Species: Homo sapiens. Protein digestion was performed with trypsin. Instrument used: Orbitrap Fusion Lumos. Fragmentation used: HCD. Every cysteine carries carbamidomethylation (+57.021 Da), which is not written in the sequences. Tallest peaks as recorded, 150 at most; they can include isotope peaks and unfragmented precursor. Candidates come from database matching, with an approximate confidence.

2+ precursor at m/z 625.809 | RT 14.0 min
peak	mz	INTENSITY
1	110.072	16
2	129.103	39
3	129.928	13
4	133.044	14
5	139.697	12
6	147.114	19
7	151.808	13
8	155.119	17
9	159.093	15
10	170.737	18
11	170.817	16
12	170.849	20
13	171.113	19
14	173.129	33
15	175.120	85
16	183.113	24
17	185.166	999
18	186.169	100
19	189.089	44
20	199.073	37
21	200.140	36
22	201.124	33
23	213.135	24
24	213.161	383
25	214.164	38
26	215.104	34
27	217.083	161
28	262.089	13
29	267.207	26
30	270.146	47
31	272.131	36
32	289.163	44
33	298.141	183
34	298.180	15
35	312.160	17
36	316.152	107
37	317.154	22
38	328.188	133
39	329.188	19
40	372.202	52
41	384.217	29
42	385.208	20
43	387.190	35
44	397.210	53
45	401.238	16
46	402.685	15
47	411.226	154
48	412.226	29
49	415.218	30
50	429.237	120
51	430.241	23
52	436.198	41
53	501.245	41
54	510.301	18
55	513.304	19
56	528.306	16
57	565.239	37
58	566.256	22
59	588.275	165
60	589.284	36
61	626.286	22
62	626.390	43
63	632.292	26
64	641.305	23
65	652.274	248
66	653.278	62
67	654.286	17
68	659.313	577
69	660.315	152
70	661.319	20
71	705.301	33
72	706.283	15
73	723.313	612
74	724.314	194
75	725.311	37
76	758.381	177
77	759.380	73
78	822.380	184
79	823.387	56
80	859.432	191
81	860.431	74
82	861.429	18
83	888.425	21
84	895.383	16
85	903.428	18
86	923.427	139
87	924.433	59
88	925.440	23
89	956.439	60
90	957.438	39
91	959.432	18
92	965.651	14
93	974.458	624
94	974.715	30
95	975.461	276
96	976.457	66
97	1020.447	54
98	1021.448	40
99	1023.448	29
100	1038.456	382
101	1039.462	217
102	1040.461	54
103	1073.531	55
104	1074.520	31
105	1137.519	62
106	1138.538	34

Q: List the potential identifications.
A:
- IVDTVASEM[Oxidation]NR [0.99]

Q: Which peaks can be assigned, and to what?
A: a2 (185.17), y9-CH4SO (974.46), y6 (723.31), y6-CH4SO (659.31), b2 (213.16), y9 (1038.46), y9-CH4SO+i (975.46), y5 (652.27), y9+i (1039.46), y6+i (724.31), y8-CH4SO (859.43), y7 (822.38), internal VDT-H2O (298.14), y7-CH4SO (758.38), y5-CH4SO (588.28), internal DT (217.08), b4-H2O (411.23), y6-CH4SO+i (660.32), y8 (923.43), b3 (328.19), b4 (429.24), internal VDT (316.15), a2+i (186.17), y1 (175.12), y8-CH4SO+i (860.43), y7-CH4SO+i (759.38), y9-CH4SO+2i (976.46), y5+i (653.28), y10 (1137.52), y8+i (924.43), y7+i (823.39), y10-CH4SO (1073.53), y9+2i (1040.46), y9-H2O (1020.45), y3-CH4SO (372.20), y2 (289.16), internal DT-CO (189.09), y4-CH4SO (501.25), y3 (436.20), y9-H2O+i (1021.45), b2+i (214.16), y4 (565.24), y6+2i (725.31), internal DT-H2O (199.07), y5-CH4SO+i (589.28), internal DTVA (387.19), internal VD (215.10), internal TV-CO (173.13), y6-H2O (705.30), internal TV (201.12), internal VDTV (415.22), b4-H2O+i (412.23), internal TV-H2O (183.11), b4+i (430.24), y8+2i (925.44), internal VDT+i (317.15), y6-CH4SO+2i (661.32), internal VA (171.11), y8-CH4SO+2i (861.43), y5+2i (654.29), a4 (401.24), b5 (528.31), y6-NH3 (706.28), y7-H2O^2 (402.69)